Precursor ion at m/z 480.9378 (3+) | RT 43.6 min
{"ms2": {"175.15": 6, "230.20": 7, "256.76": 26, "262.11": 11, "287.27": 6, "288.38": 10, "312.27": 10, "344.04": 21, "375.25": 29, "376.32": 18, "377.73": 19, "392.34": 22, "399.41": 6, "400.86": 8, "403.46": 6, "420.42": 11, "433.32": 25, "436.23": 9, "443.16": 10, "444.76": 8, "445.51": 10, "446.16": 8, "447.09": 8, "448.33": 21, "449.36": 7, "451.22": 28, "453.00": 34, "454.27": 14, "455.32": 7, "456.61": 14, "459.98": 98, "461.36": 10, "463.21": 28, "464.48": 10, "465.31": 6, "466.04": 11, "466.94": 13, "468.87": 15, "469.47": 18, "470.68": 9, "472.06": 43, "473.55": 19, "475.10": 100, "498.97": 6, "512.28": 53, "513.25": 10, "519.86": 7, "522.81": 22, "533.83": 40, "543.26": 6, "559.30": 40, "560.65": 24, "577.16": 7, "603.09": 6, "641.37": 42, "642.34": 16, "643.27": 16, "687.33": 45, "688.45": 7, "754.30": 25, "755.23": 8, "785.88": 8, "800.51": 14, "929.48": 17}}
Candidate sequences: {"(tmt)-TEVQLEHLSR": "near certain"}
Intensity explained: 43%; Cleavages seen: 7 of 9; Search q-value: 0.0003
Interpreted peaks:
  475.10 precursor-H2O 3+
  512.28 y4
  687.33 b4
  641.37 y5
  533.83 b7 2+
  559.30 b3
  375.25 y3
  256.76 y4 2+
  754.30 y6
  377.73 y6 2+
  929.48 b6
  642.34 y5 13C
  800.51 b5
  262.11 y2
  513.25 y4 13C
  312.27 y5-H2O 2+
  400.86 b5 2+
  755.23 y6 13C
  688.45 b4 13C
  175.15 y1

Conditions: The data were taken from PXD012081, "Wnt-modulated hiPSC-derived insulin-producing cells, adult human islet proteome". The sample analysed here came from Homo sapiens. Sample conditions: run type: fraction series; material: hiPSC-derived pancreatic endocrine cells and adult pancreatic islets (mixed in TMT pool); extract: basic pH reversed-phase peptide fraction. The proteins underwent trypsin digestion. Run on Orbitrap Fusion, fragmented with CID. Expect fragment mass errors of up to 0.5 m/z.